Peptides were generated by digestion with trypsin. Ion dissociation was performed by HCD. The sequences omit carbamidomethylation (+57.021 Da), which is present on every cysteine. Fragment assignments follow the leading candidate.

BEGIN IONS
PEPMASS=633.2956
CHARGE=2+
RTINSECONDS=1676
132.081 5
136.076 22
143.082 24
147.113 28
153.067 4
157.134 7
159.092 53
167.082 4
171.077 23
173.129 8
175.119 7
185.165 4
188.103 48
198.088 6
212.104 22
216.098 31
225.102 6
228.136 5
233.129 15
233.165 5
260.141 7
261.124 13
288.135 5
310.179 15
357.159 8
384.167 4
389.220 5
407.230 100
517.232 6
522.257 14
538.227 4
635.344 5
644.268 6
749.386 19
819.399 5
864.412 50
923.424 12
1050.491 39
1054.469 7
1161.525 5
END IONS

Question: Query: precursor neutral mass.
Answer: The calculation (m/z − 1.00728) × 2 returns 1264.577 Da.

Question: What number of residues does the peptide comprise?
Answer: It contains 10 residues.

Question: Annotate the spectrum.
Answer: 147.113: y1, 310.179: y2, 407.230: y3, 522.257: y4, 635.344: y5, 749.386: y6, 864.412: y7, 1050.491: y8, 216.098: b2, 389.220: y3-H2O, 517.232: y8-NH3++, 198.088: b2-H2O, 384.167: b3-H2O, 188.103: a2, 228.136: int(NL), 233.129: int(PY-CO), 260.141: int(TW-CO), 261.124: int(PY), 288.135: int(TW), 136.076: Imm-Y, 159.092: Imm-W

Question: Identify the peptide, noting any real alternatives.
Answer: NTWDNLDPYK
ID confidence: secure

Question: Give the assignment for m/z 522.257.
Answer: At m/z 522.257: y4, corresponding to the last 4 residues (DPYK), charge 1+.

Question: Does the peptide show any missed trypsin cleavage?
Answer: No site was missed.

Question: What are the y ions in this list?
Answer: y1, y2, y3, y4, y5, y6, y7 and y8.

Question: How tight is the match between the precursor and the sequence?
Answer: The mass error is +3.3 ppm, as the calculated m/z is 633.2935.